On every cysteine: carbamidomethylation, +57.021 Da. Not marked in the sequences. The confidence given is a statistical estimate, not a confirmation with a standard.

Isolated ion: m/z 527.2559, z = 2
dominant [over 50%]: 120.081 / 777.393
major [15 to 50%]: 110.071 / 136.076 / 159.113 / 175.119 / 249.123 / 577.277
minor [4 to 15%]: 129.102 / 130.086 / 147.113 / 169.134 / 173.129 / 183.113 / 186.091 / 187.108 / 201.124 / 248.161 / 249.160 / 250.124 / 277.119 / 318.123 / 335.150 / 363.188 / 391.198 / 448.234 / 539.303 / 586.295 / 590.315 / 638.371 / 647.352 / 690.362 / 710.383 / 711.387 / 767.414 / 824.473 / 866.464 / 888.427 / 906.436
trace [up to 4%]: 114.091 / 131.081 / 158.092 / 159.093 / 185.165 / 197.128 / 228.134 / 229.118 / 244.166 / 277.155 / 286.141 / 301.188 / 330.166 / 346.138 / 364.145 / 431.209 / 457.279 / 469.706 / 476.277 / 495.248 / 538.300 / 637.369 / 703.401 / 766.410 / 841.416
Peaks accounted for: 175.119 [y1 +R] | 335.150 [y2 +C] | 448.234 [y3 +L] | 577.277 [y4 +E] | 690.362 [y5 +L] | 777.393 [y6 +S] | 906.436 [y7 +E] | 277.119 [b2 +FE] | 158.092 [y1-NH3] | 318.123 [y2-NH3] | 431.209 [y3-NH3] | 888.427 [y7-H2O] | 346.138 [b3-H2O] | 249.123 [a2] | 173.129 [internal SL-CO] | 183.113 [internal SL-H2O] | 201.124 [internal SL] | 330.166 [internal ESL] | 120.081 [F immonium]
Sequence: FESLELCR - almost certain, 99%
Mods: only the fixed ones
Monoisotopic mass: 1052.4961 Da
Intensity explained: 53%
Bond coverage: 7 of 7
Taxon: Bombyx mori
Measured neutral mass: 1052.497 Da
Residues the ladder does not order: none

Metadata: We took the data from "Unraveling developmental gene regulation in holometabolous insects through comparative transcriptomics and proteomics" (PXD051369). This one is from Bombyx mori. Conditions of this sample: material: whole animal; time: egg, freshly laid (white); stage: egg. The enzyme used for digestion was trypsin. Fragmentation: HCD; instrument: Orbitrap Exploris 480.